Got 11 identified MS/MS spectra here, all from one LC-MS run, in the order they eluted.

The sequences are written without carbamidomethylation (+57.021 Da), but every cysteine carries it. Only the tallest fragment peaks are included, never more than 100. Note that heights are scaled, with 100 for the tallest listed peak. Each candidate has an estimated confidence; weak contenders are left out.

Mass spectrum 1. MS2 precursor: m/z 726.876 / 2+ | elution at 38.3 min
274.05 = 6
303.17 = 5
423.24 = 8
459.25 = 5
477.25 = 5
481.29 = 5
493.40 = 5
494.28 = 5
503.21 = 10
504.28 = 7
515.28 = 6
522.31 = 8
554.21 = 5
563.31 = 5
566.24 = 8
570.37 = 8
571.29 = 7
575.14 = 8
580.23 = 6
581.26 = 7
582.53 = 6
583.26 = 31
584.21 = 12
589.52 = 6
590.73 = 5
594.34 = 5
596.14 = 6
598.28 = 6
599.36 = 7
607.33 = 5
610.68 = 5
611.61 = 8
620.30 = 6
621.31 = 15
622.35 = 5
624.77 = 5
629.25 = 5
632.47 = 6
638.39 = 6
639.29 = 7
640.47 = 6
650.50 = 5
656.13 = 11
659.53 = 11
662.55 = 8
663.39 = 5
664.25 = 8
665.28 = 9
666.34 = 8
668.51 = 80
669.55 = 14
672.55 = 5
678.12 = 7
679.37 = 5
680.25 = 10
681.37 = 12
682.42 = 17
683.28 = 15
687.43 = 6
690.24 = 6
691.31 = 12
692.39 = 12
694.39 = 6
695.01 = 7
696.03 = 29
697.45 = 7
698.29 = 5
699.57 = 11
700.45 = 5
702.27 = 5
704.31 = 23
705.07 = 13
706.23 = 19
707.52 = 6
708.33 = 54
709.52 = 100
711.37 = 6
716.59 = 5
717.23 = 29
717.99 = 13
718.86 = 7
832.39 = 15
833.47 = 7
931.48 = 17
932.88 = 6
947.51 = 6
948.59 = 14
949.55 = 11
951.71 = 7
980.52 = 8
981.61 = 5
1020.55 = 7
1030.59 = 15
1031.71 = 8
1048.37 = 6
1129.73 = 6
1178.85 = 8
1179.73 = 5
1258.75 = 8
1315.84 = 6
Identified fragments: b4 = 423.24; b5 = 522.31; b6 = 621.31; b6 13C = 622.35; y6 = 632.47; b7 = 692.39; y8 = 832.39; y8 13C = 833.47; y9 or b9-H2O = 931.48; y10 = 1030.59; y10 13C = 1031.71; y11 = 1129.73; y12 = 1258.75
Sequence: HGEVVVAEQQTAGK, probable, 90%
Theoretical neutral mass: 1451.7369 Da
Order not fixed by the main ion series: H1-G2, Q9-K14

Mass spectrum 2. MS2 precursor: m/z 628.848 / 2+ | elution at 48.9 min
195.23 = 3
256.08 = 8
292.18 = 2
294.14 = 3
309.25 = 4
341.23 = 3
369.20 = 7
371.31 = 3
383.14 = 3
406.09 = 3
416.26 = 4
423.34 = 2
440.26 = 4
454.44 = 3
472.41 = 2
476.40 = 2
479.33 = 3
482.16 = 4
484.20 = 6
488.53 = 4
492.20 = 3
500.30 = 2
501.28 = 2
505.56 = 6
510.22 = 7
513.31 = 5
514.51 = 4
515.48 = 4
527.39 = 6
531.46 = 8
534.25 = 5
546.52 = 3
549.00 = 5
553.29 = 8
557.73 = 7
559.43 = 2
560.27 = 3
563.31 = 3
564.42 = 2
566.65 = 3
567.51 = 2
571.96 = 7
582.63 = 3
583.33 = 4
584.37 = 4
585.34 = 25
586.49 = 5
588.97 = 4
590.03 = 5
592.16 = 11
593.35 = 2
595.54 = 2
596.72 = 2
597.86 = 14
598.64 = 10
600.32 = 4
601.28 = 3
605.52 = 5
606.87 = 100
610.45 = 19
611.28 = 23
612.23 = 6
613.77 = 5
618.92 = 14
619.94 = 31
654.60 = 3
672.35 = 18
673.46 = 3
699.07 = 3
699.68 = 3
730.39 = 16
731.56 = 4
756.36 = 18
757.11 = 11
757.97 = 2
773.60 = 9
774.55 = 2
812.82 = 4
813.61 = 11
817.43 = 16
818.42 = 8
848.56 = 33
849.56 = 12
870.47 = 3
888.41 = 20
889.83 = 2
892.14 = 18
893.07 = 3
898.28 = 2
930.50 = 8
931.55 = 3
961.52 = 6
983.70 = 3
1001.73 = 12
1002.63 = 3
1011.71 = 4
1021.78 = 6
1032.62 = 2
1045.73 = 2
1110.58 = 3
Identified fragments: b3 = 256.08; a4 = 341.23; b4 = 369.20; b5 = 484.20; y5 or b6 = 585.34; parent-H2O^2 = 619.94; y6 or b7 = 672.35; y7-NH3 = 756.36; y7 = 773.60; y7 13C = 774.55; y8-H2O = 870.47; y8 = 888.41; b11 = 1110.58
Sequence: AAIIDTSPNQVK, secure, 99%
Theoretical neutral mass: 1255.6772 Da
Order not fixed by the main ion series: A1-I3, T6-V11

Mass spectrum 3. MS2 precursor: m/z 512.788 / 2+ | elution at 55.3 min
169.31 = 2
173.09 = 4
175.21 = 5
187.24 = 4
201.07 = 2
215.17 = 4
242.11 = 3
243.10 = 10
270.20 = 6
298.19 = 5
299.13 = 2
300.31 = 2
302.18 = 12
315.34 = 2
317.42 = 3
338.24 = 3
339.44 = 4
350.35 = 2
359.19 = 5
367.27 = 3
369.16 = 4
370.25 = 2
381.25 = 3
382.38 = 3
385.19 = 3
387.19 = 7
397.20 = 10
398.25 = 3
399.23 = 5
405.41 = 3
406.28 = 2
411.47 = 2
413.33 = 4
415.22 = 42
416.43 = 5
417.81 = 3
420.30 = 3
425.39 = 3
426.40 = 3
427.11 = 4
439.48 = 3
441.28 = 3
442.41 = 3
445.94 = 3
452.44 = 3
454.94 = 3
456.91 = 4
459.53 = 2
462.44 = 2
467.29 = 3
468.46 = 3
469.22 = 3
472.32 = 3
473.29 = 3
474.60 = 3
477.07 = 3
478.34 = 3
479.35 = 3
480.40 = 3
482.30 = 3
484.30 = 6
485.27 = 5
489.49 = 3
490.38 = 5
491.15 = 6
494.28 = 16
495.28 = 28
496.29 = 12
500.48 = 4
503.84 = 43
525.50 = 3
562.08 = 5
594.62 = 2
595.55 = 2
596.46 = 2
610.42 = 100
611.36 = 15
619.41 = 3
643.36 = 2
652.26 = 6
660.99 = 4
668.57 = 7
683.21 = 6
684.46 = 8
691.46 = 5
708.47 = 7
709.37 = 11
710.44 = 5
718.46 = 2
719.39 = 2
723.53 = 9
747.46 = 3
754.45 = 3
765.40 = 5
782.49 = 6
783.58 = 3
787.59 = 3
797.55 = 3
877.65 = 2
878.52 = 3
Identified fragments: b2 = 173.09; b3 = 302.18; a4 = 387.19; b4-H2O = 397.20; b4-H2O 13C = 398.25; b4 = 415.22; b5-H2O = 494.28; b5-NH3 or y5-H2O = 495.28; parent-H2O^2 = 503.84; y6 = 610.42; y6 13C = 611.36; y7 = 723.53; b8 = 765.40; b9 = 878.52
Sequence: GDELPPGVIK, secure, 99%
Theoretical neutral mass: 1023.5601 Da
Order not fixed by the main ion series: G1-D2, P5-V8

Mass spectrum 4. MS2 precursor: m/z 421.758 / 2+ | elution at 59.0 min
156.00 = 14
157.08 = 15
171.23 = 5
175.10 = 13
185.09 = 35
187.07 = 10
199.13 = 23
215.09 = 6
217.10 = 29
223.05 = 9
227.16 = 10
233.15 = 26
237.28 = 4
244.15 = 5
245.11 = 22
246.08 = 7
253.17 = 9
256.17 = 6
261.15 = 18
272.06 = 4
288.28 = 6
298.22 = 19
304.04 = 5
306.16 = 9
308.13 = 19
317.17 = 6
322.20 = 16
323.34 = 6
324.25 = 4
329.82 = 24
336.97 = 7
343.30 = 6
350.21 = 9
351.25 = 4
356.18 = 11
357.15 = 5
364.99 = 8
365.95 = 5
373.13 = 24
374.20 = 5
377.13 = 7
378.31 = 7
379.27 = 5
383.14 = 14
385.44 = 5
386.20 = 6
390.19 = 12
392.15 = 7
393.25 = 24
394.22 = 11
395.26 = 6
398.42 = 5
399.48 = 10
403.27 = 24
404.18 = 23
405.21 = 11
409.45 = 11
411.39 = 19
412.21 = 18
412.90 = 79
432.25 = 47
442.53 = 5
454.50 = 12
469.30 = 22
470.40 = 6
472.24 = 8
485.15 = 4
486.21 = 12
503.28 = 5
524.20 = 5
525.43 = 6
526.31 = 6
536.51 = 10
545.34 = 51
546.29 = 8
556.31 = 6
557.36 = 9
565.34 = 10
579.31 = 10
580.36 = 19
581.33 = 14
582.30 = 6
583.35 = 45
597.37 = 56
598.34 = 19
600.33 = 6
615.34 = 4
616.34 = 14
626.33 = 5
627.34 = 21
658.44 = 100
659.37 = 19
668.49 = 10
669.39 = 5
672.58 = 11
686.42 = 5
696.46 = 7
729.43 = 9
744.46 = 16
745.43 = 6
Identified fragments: a2 or y1-H2O = 157.08; y1 = 175.10; b2 = 185.09; b3 = 298.22; y3 = 317.17; y6^2 = 329.82; b4 = 411.39; parent-H2O^2 = 412.90; y4 = 432.25; y5 = 545.34; y5 13C = 546.29; b6 = 597.37; b6 13C = 598.34; y6 = 658.44; y6 13C = 659.37; b7 = 668.49; b7 13C = 669.39; y7 = 729.43
Sequence: LALIDAAR, secure, 99%
Theoretical neutral mass: 841.5022 Da
Order not fixed by the main ion series: none

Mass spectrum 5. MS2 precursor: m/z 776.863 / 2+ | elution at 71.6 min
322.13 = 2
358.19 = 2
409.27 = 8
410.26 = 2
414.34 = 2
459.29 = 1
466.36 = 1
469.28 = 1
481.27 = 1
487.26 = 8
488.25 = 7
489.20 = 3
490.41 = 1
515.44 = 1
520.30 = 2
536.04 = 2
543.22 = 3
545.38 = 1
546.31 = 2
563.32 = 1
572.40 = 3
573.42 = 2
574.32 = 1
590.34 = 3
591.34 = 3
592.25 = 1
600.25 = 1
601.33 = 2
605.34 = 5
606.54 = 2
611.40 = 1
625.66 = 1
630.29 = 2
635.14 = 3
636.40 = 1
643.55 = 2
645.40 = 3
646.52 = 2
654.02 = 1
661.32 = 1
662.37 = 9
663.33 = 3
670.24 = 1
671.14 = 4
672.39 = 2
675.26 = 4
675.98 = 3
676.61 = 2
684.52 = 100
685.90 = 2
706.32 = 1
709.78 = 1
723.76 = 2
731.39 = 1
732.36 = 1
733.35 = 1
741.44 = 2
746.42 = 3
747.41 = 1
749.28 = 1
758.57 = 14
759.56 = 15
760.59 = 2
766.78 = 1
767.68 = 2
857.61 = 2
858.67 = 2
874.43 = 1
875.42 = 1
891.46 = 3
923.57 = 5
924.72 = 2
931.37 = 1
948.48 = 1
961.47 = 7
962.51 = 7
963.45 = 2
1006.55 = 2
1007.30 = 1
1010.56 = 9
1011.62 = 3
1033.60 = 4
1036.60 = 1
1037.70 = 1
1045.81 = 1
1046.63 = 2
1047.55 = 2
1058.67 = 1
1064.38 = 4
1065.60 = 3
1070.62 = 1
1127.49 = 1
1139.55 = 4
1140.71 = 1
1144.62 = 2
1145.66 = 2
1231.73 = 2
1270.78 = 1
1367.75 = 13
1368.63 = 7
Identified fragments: y2 = 322.13; y3 = 409.27; y3 13C = 410.26; b5 = 543.22; y5 = 605.34; y6-NH3 = 645.40; y6-NH3 13C = 646.52; y6 = 662.37; y6 13C = 663.33; y12^2 = 684.52; y7-H2O = 758.57; b8 = 891.46; y8 = 923.57; y8 13C = 924.72; y9 = 1010.56; y9 13C = 1011.62; y10 = 1139.55; y10 13C = 1140.71; b11 = 1144.62; y12 = 1367.75; y12 13C = 1368.63
Sequence: GQPMESFNGPVSFR, secure, 99%
Theoretical neutral mass: 1551.7140 Da
Order not fixed by the main ion series: G1-Q2, P3-M4, F7-N8, P10-V11, F13-R14

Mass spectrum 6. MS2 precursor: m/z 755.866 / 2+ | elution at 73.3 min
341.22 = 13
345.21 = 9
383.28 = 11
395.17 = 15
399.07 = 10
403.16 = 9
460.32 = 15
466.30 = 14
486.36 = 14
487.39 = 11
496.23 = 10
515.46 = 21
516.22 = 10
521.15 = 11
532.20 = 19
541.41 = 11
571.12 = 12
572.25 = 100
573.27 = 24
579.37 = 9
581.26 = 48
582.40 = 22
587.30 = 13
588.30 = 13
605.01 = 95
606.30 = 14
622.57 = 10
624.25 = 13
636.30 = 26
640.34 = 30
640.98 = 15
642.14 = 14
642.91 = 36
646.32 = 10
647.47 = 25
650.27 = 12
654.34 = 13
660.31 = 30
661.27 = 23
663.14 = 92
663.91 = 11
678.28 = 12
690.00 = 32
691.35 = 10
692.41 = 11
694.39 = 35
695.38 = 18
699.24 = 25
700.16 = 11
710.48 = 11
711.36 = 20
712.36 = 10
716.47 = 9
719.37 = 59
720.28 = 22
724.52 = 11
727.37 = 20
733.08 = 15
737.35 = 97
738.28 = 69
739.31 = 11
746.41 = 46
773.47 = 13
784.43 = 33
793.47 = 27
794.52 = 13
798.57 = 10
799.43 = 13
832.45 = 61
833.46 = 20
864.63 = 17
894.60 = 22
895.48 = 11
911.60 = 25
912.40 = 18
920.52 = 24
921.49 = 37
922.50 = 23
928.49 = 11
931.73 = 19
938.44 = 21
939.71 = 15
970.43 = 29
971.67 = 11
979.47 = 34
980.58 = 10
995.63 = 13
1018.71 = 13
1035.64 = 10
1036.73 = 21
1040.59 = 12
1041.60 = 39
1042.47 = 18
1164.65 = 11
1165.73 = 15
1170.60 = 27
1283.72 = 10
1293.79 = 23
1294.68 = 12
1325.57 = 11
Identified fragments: b3 = 341.22; y5 = 532.20; b5 = 541.41; b6-NH3 = 710.48; b6 = 727.37; parent-H2O^2 = 746.41; y7 = 784.43; b7 = 864.63; y8 = 970.43; b8 = 979.47; b8 13C = 980.58; y9 = 1041.60; y9 13C = 1042.47; y10 = 1170.60; y11 = 1283.72; b11 = 1293.79; b11 13C = 1294.68
Sequence: NLLEAWHDAQDAK, secure, 99%
Theoretical neutral mass: 1509.7212 Da
Order not fixed by the main ion series: N1-L2, A9-D11, A12-K13

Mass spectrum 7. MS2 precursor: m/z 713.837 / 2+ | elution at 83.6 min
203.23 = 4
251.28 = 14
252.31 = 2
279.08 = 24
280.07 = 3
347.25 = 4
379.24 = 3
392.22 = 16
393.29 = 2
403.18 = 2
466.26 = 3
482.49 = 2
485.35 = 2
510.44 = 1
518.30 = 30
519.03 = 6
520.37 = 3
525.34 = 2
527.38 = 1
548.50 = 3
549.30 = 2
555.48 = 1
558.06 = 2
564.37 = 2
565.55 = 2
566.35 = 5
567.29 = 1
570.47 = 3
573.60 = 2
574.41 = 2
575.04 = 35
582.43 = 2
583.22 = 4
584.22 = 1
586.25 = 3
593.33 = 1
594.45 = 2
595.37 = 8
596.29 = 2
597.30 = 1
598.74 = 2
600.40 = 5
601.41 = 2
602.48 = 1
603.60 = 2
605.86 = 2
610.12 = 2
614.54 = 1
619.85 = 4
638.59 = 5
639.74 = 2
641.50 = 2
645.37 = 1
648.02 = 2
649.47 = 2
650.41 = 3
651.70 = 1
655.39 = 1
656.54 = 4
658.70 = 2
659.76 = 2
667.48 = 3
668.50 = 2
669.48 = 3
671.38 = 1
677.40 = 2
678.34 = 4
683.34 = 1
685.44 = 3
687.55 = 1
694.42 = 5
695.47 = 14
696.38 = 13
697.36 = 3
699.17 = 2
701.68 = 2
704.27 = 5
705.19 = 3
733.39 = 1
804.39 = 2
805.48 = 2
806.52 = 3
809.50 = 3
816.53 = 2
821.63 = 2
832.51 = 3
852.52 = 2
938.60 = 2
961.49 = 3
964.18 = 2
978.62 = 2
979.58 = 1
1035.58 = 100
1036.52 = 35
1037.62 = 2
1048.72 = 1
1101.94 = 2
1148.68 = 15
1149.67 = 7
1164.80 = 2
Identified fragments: a2 = 251.28; b2 = 279.08; y3 = 379.24; b3 = 392.22; b3 13C = 393.29; y4 = 466.26; y9^2 = 518.30; y10^2 = 575.04; y5 = 595.37; y5 13C = 596.29; b5-H2O = 600.40; b5-H2O 13C = 601.41; y6 = 694.42; y7 = 809.50; b7 = 832.51; b8 = 961.49; y9 = 1035.58; y9 13C = 1036.52; y10 = 1148.68; y10 13C = 1149.67
Sequence: FMLPEDVESGFR, secure, 99%
Theoretical neutral mass: 1425.6599 Da
Order not fixed by the main ion series: F1-M2, P4-E5, G10-R12

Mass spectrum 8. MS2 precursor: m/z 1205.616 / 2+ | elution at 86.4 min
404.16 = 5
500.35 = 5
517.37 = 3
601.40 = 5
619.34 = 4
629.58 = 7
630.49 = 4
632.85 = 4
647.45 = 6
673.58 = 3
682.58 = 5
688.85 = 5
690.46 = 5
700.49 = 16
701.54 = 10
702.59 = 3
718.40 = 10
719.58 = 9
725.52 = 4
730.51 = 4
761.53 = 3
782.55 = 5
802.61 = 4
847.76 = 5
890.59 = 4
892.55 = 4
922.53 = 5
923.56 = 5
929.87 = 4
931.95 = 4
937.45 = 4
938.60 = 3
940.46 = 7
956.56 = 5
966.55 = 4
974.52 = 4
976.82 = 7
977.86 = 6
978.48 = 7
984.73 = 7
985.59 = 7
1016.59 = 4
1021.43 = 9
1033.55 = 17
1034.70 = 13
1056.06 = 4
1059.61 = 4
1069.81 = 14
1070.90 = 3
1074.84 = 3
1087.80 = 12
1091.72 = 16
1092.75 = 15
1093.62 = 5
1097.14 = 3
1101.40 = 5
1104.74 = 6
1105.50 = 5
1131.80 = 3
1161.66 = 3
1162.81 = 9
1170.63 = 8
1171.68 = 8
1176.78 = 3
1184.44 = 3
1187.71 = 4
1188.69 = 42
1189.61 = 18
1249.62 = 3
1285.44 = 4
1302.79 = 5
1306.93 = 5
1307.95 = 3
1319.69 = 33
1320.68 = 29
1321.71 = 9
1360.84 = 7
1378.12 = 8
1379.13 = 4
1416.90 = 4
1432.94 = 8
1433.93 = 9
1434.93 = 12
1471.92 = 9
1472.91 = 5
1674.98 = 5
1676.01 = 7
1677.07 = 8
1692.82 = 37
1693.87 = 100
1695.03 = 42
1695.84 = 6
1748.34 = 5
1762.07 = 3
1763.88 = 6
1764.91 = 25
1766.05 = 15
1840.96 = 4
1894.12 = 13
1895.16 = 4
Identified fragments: y4 = 404.16; y5 = 517.37; a6 = 619.34; b6 = 647.45; a7 = 690.46; b7-H2O = 700.49; b7 = 718.40; y7 = 761.53; b9 = 978.48; y10-NH3 = 1016.59; y10 = 1033.55; y10 13C = 1034.70; y20^2 = 1056.06; b10 = 1091.72; y11 = 1104.74; b11-NH3 or y12-NH3 = 1188.69; y13 = 1319.69; y13 13C = 1320.68; b13-NH3 = 1360.84; b14 = 1434.93; y16-H2O = 1674.98; y16 = 1692.82; y17 = 1763.88; b18 = 1894.12; b18 13C = 1895.16
Sequence: SLVAFEAPYINTAGSQEDLTVGK, secure, 99%
Theoretical neutral mass: 2409.2064 Da
Order not fixed by the main ion series: S1-V3, A4-E6, P8-Y9, N11-T12, S15-Q16, E17-D18, T20-K23

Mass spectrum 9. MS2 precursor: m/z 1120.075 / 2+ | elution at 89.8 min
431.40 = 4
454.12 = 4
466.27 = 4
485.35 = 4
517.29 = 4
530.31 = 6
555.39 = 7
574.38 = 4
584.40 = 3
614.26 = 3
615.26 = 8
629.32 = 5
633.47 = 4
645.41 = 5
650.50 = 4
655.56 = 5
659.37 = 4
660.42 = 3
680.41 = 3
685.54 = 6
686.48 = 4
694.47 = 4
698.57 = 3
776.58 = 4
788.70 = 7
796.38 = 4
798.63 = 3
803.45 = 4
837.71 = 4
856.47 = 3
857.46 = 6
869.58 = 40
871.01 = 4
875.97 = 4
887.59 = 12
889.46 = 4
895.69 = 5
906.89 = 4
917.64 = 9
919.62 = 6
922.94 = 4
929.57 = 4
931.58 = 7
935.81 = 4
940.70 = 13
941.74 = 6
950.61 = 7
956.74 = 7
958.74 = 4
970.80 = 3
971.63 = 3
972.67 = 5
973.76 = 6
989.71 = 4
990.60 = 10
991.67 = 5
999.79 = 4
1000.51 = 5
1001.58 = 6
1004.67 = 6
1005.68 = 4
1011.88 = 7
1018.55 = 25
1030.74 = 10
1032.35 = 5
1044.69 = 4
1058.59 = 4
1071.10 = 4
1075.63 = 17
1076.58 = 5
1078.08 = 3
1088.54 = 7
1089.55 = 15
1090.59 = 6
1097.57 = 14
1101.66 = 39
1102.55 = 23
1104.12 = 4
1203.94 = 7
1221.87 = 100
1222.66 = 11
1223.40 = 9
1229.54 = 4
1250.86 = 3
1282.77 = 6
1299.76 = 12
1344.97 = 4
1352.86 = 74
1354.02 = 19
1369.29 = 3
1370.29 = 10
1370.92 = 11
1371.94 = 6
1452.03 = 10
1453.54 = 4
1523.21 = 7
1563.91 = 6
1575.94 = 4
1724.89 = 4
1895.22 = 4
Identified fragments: y6-H2O = 584.40; y7 = 659.37; y9 = 869.58; b9 = 887.59; y10 = 940.70; a10 = 990.60; b10-H2O = 1000.51; b10 = 1018.55; b11-H2O = 1097.57; y13-H2O = 1203.94; y13 = 1221.87; b13 = 1299.76; y14 = 1352.86; y14 13C = 1354.02; b14 = 1370.92; b14 13C = 1371.94; y15 = 1452.03; y17-H2O = 1575.94; b18 = 1724.89; b20 = 1895.22
Sequence: LEDAGCAAVMPLAAPIGSGLGIR, secure, 99%
Theoretical neutral mass: 2238.1501 Da
Order not fixed by the main ion series: L1-A8, P11-A13, P15-I16, G17-S18, G19-L20, G21-R23

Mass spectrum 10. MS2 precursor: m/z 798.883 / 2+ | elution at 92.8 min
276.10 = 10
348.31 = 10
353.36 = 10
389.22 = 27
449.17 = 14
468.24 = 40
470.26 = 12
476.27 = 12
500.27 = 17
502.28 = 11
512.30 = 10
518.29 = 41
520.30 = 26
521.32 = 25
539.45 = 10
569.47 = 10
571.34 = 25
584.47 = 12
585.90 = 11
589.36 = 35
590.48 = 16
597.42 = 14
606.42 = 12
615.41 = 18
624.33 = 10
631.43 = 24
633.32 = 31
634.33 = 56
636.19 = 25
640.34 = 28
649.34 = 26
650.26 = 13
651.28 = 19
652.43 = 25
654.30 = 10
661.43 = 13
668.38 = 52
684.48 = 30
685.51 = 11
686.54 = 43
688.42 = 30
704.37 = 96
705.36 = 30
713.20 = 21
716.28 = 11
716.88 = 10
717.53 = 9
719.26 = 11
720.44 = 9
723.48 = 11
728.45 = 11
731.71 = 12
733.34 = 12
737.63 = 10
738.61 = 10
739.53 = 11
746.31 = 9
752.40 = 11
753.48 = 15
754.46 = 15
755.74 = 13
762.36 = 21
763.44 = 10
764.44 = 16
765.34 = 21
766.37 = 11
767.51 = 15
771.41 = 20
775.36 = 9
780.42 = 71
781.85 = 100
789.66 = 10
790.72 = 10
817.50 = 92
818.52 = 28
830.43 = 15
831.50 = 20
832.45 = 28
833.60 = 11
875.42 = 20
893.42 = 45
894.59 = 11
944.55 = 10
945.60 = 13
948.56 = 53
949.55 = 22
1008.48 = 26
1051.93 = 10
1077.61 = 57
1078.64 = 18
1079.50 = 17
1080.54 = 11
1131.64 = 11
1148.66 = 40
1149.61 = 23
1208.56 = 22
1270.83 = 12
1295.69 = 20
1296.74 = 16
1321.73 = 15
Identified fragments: y2 = 276.10; y3 = 389.22; b4 = 449.17; b5-H2O = 502.28; y4 = 518.29; b5 = 520.30; y9^2 = 539.45; y5-H2O = 571.34; y5 = 589.36; y5 13C = 590.48; b6 = 649.34; b6 13C = 650.26; y6 = 704.37; y6 13C = 705.36; b7-H2O = 762.36; b7-H2O 13C = 763.44; b7 = 780.42; y7 = 817.50; y7 13C = 818.52; b8-H2O = 875.42; b8 = 893.42; b8 13C = 894.59; y8 = 948.56; y8 13C = 949.55; b9 = 1008.48; y9 = 1077.61; y9 13C = 1078.64; y10 = 1148.66; y10 13C = 1149.61; b11 = 1208.56; y11 = 1295.69; y11 13C = 1296.74; b12 = 1321.73
Sequence: TAEFAEMLDAELTR, secure, 99%
Theoretical neutral mass: 1595.7501 Da
Order not fixed by the main ion series: T1-E3, T13-R14

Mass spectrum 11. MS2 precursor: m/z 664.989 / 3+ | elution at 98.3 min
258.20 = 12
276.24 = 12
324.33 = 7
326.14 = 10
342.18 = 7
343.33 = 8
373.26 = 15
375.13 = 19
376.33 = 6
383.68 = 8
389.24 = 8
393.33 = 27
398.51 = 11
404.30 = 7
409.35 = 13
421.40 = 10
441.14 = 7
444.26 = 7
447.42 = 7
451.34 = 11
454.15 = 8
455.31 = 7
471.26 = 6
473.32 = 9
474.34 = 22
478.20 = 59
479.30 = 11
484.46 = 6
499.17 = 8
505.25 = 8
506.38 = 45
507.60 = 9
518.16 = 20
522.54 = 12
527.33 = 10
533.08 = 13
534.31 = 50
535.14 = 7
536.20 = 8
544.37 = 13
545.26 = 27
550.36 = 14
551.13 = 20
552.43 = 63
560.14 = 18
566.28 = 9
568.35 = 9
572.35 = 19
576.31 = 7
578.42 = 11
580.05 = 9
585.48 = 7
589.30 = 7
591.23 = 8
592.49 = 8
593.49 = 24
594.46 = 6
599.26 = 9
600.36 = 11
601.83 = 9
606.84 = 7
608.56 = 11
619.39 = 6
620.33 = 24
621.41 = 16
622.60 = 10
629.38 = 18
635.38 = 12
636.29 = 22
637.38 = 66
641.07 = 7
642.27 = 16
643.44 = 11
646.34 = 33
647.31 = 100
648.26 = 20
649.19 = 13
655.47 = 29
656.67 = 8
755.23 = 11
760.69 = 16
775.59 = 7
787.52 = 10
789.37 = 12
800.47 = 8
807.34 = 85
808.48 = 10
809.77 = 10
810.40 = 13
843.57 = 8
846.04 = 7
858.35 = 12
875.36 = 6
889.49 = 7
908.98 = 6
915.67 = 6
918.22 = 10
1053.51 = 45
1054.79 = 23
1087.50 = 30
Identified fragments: b4 = 373.26; y3 = 375.13; y3 13C = 376.33; y7^2 = 404.30; b5 = 444.26; y4 = 474.34; b11^2 = 544.37; y5 = 545.26; y10^2 = 568.35; y6-H2O = 642.27; y7-H2O = 789.37; y7 = 807.34; y7 13C = 808.48; b16^2 = 809.77; b9 = 858.35; y8-NH3 = 889.49; y17-H2O^2 = 908.98; b11 = 1087.50
Sequence: SAITADDIANDVFDAVAER, secure, 99%
Theoretical neutral mass: 1991.9436 Da
Order not fixed by the main ion series: S1-T4, D6-A9, N10-D11, F13-D14, A17-R19

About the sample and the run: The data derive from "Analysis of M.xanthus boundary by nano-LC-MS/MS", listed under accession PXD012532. The sample under study is from Myxococcus xanthus DK 1622. Proteomics of Myxococcus xanthus colony boundaries formed between wild-type DK1622 and the incompatible immunity mutant ΔMXAN_0049 on agar plates. Cells from the boundary zone are compared with cells from non-boundary interaction zones (DK1622 against DK1622 and ΔMXAN_0049 against ΔMXAN_0049), with three biological replicates each. Conditions of this sample: strain: DK1622; material: colony cells from interaction zone; medium: CTT agar (1.5%); pairing: wild type with wild type (non-boundary); genotype: wild type. enzyme=trypsin. Instrument = LTQ Orbitrap Velos; fragmentation = CID. MS2 resolution: low (0.5 m/z tolerance).